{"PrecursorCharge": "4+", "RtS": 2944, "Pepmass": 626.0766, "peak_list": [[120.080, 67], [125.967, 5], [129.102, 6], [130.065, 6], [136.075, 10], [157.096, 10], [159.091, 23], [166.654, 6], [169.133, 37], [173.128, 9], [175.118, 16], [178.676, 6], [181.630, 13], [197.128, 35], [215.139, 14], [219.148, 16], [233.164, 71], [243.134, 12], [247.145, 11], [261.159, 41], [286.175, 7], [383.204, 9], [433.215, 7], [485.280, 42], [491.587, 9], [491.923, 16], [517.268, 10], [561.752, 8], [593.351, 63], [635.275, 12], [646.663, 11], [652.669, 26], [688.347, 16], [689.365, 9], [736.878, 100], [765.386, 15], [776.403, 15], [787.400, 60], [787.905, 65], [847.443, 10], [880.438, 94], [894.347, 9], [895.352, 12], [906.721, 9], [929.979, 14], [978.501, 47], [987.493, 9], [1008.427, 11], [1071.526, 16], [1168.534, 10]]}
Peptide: LFVGEPVWTPYNRPHDHLPAR
Est. probability: 0.99
Runners-up: none found
Mass error: +0.4 ppm | Bonds covered: 10 of 20 | Residues the ladder does not order: L1-F2, G4-E5, Y11-D16, H17-A20
Matched peaks: imm. F = 120.08, VG-CO internal = 129.10, imm. Y = 136.08, VG internal = 157.10, imm. W = 159.09, PV-CO internal = 169.13, y1 = 175.12, PV internal = 197.13, FV-CO internal = 219.15, a2 = 233.16, FV internal = 247.15, b2 = 261.16, PVW internal = 383.20, y12(3+) = 491.59, y12(3+) M+1 = 491.92, y5 = 593.35, y16(3+) = 652.67, y11(2+) = 688.35, y12(2+) = 736.88, b20(3+) = 776.40, y13(2+) = 787.40, y13(2+) M+1 = 787.91, y14(2+) = 880.44, y15(2+) = 929.98, y16(2+) = 978.50, y18(2+) = 1071.53

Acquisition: Material from Arabidopsis thaliana was analysed. Sample conditions: material: seedlings; time: 1 week old; genotype: gyf-1 complemented with pGYF1-GYF1-GFP; treatment: GFP-Trap pull-down; extract: GFP-Trap immunoprecipitate, on-bead digest. The digesting enzyme was trypsin. Tandem mass spectra were obtained on Orbitrap Eclipse by means of HCD fragmentation.